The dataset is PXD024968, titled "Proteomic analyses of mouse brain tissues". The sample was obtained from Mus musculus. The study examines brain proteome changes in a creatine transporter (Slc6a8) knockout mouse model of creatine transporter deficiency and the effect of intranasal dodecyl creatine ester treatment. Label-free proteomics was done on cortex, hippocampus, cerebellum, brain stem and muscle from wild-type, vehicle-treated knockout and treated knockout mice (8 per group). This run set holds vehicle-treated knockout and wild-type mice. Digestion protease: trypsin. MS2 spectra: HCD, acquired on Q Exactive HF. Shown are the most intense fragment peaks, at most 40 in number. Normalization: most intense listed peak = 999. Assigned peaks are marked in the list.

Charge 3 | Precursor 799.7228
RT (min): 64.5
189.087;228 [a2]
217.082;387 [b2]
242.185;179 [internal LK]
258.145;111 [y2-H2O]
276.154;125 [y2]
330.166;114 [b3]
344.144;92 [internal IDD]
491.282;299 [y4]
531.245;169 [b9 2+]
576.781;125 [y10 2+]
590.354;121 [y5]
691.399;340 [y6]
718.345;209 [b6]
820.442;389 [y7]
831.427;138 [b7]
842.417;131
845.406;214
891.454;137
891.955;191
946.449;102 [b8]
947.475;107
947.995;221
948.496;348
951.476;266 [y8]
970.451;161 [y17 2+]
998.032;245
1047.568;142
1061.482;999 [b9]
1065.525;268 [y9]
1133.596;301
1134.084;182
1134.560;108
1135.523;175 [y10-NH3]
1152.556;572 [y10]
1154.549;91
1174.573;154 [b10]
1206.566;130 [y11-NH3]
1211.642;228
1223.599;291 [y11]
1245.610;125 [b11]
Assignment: SELKMEIDDLASNMETVSKAK(cm) [55%]; or SELKMEIDDLASNMETVSK(cm)AK [5%]
Precursor neutral mass: 2396.147 Da